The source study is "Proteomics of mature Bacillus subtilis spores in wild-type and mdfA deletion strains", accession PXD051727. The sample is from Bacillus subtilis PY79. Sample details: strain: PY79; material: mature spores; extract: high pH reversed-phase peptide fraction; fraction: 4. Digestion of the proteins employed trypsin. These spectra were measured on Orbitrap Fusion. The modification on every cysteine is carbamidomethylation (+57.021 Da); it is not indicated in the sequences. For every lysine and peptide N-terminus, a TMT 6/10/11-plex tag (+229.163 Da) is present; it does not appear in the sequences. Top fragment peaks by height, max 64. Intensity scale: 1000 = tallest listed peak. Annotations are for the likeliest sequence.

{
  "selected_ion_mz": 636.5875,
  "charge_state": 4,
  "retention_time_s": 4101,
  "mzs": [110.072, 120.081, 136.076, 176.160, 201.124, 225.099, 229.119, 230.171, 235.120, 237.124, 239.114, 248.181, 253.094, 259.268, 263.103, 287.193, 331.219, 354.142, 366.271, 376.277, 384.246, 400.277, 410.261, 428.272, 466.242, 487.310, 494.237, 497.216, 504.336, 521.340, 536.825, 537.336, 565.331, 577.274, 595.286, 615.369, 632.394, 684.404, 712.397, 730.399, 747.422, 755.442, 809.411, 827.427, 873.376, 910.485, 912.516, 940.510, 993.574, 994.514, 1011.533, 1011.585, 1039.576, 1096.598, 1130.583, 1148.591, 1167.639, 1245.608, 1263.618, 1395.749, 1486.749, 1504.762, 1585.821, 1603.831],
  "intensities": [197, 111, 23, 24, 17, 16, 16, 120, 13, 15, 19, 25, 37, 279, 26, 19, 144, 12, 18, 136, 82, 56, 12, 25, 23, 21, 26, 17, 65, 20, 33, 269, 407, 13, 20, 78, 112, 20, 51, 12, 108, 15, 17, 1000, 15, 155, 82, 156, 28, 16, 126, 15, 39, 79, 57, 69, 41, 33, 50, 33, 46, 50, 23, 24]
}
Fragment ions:
- y1 +K, 376.28
- y2 +Q, 504.34
- y3 +Q, 632.39
- y4 +D, 747.42
- y5 +Y, 910.49
- y6 +T, 1011.53
- y7 +H, 1148.59
- y8 +D, 1263.62
- y11 +GAI, 1504.76
- y12 +V, 1603.83
- b1 +T, 331.22
- b2 +P, 428.27
- b3 +H, 565.33
- b4 +F, 712.40
- b5 +D, 827.43
- b6 +L, 940.51
- b7 +V, 1039.58
- b8 +G, 1096.60
- b9 +A, 1167.64
- b11 +ID, 1395.75
- y2-NH3, 487.31
- y3-NH3, 615.37
- y4-NH3, 730.40
- y6-NH3, 994.51
- y7-H2O, 1130.58
- y8-H2O, 1245.61
- y11-H2O, 1486.75
- y12-H2O, 1585.82
- b2-H2O, 410.26
- b5-H2O, 809.41
- a2, 400.28
- a3, 537.34
- a4, 684.40
- a6, 912.52
- a7, 1011.59
- int DL-CO, 201.12
- int DH-CO, 225.10
- int DL, 229.12
- int PH, 235.12
- int HT, 239.11
- int DH, 253.09
- int FD, 263.10
- int DHT, 354.14
- int PHFD, 497.22
- imm(H), 110.07
- imm(F), 120.08
- imm(Y), 136.08
- whole tag, 230.17
Potential peptides: {"TPHFDLVGAIDHTYDQQK": "99%"}
Modifications: only the fixed ones
Calculated mass: 2542.3222 Da
Explained intensity: 87%
Bond coverage: 17 of 17
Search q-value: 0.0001
Protein: 4-hydroxy-tetrahydrodipicolinate reductase (dapB, P42976)
Residues: 28-45
Stretches of unproven order: none